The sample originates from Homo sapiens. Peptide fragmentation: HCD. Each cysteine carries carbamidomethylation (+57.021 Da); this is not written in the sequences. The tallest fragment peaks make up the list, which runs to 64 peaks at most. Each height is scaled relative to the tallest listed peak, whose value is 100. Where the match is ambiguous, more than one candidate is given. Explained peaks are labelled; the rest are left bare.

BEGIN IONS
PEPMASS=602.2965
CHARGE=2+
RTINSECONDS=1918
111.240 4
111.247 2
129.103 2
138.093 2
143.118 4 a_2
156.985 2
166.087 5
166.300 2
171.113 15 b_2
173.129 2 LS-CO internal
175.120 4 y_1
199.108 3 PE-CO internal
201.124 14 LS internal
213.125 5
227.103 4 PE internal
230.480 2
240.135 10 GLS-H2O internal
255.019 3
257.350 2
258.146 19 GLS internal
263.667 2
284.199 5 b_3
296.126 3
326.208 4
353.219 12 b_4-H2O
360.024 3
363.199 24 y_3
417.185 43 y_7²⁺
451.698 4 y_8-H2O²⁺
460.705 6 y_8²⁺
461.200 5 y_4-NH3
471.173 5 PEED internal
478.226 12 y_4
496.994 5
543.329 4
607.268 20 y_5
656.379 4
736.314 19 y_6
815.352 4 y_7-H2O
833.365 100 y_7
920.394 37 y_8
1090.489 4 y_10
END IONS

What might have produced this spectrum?
LGLSPEEDSTR [confident]

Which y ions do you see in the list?
y1, y3, y4, y5, y6, y7, y8 and y10.

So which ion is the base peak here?
Peak m/z 833.365 -> y_7: the last 7 residues (PEEDSTR), charge 1+.

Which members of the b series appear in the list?
b2 and b3.